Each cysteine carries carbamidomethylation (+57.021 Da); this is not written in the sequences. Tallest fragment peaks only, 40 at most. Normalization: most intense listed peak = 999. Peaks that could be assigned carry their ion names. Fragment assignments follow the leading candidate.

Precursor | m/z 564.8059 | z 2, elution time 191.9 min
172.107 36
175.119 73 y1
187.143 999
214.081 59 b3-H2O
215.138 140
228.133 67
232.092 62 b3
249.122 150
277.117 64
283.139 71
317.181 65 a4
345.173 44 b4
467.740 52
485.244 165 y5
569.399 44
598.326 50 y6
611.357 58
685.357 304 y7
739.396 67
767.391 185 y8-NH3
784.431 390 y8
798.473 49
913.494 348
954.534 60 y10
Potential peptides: {"SSGIVSLGVGD(-h2o)R": "85%", "none of these": "15%"}
Calculated monoisotopic mass: 1127.5935 Da
Precursor error: +3.3 ppm
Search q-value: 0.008
Protein match: Collagen alpha-3(VI) chain (COL6A3, P12111)
Order not shown by the fragments: G8-D11

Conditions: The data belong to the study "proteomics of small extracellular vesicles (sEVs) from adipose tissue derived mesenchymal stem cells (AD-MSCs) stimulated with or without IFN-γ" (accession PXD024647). The sample originates from Homo sapiens. The sample: strain: adipose tissue-derived mesenchymal stem cells (passage 4); material: small extracellular vesicles from culture supernatant; treatment: interferon gamma pre-conditioning; medium: serum-free advanced DMEM with GlutaMAX; time: 48 h conditioning; extract: ultracentrifugation-enriched small extracellular vesicles, tryptic digest. Peptides were produced with trypsin as the protease. Spectra were acquired on Q Exactive HF.